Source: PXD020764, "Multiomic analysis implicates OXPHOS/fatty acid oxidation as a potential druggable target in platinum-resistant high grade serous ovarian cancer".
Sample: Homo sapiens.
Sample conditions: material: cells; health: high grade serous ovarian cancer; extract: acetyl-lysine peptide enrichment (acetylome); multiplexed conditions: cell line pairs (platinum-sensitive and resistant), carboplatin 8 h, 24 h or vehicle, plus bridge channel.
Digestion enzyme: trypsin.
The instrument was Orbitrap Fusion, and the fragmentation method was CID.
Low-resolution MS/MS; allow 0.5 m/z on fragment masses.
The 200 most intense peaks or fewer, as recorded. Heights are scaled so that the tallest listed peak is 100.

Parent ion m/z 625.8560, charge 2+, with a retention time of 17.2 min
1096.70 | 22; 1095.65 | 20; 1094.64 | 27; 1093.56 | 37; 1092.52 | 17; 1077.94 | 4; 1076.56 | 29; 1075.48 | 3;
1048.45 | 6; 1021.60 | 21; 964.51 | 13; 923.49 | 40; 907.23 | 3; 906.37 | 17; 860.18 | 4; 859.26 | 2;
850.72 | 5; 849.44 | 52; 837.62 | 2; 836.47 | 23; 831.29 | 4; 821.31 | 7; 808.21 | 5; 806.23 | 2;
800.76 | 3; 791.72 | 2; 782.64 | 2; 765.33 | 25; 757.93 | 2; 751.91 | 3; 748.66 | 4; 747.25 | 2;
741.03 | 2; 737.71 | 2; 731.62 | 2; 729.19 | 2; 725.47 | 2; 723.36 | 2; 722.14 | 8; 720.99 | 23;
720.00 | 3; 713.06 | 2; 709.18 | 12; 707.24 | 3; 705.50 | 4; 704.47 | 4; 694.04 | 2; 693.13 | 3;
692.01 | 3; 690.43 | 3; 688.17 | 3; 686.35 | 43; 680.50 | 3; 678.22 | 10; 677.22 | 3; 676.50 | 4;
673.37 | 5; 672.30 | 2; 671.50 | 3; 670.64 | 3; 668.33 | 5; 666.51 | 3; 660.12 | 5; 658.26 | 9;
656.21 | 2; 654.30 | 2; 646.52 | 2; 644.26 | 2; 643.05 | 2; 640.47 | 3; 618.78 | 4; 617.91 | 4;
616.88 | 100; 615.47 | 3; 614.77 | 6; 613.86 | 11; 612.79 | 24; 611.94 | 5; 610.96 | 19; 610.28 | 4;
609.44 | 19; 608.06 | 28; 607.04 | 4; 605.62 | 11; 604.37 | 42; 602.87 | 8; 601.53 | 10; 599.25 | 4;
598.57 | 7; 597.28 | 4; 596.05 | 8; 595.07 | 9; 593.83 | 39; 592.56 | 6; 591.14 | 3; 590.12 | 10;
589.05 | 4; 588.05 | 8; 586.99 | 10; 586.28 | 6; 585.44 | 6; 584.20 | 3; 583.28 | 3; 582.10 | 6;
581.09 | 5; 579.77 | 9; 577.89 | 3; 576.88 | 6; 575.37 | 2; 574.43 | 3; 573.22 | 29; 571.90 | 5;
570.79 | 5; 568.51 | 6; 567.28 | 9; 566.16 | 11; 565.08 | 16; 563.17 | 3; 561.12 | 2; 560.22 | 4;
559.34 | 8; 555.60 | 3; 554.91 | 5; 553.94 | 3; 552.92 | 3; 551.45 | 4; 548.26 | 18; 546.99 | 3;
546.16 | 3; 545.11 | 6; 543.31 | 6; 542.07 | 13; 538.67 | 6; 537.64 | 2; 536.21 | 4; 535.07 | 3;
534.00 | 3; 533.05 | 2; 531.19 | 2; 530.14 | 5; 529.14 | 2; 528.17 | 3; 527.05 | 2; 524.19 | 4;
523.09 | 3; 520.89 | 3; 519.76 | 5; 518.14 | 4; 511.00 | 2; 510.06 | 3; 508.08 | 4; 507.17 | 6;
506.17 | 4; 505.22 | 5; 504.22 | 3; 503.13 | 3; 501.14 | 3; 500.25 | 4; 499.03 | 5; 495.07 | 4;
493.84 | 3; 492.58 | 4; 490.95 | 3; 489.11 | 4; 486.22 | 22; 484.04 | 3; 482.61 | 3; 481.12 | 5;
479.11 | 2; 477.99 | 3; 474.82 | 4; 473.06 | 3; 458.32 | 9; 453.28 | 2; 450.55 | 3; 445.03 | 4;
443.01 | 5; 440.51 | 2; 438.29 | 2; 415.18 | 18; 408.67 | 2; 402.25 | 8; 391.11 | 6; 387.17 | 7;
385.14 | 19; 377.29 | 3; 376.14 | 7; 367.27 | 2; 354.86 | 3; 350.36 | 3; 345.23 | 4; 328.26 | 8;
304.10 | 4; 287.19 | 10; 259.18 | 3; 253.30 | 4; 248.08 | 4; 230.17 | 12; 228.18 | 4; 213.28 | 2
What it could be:
1. (+229.16)-GQASLYGK(+42.01)R	confident, 99%
Mass error: -0.6 ppm
Matched intensity: 30%
Cleavages seen: 8 of 8
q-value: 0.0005
Protein's organism: Homo sapiens
Observed mass: 1249.697 Da
Residues the ladder does not order: none
Ion assignments:
prec-H2O++: 616.88
b6: 849.44
b5: 686.35
b4: 573.22
b8: 1076.56
y6: 765.33
y7: 836.47
b3: 486.22
y3-NH3: 385.14
b2: 415.18
y4-NH3: 548.26
b7: 906.37
y8: 964.51
y5: 678.22
b1: 287.19
a3: 458.32
y3: 402.25
a2: 387.17
b5-H2O: 668.33
y2: 345.23
a1: 259.18
b7 iso1: 907.23
y7 iso1: 837.62